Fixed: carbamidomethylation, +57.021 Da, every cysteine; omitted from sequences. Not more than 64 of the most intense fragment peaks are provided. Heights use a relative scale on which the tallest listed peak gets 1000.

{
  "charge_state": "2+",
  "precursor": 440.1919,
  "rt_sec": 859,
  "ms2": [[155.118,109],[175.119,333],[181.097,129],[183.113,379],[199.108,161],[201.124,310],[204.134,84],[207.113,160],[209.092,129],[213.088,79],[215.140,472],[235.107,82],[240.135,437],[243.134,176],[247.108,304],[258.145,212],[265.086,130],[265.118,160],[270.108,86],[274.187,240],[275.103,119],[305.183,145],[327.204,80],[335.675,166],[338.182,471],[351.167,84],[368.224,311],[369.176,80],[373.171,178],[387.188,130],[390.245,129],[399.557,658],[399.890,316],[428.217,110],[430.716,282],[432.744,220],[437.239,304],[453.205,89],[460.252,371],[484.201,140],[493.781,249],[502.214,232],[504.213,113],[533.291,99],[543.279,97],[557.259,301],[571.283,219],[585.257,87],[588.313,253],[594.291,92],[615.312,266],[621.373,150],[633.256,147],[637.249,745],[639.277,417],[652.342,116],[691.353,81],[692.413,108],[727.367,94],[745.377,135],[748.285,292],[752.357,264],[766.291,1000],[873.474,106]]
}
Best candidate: IEKEDMD
Chance of being right: 0.70
Also possible: n/a
Observed mass: 878.369 Da
Ion assignments:
| m/z | ion |
|---|---|
| 215.140 | a2 |
| 243.134 | b2 |
| 265.086 | y2 |
| 637.249 | y5 |
| 748.285 | y6-H2O |
| 766.291 | y6 |

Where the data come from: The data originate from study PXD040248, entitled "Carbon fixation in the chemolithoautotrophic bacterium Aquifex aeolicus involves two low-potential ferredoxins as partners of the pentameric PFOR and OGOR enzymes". The origin of the sample is Aquifex aeolicus. The sample: strain: VF5; material: cells; medium: SME mineral medium with H2/CO2 and thiosulfate; time: late exponential phase; extract: soluble fraction. The peptides come from proteins digested with trypsin. Mass spectrometer Q Exactive, fragmentation HCD.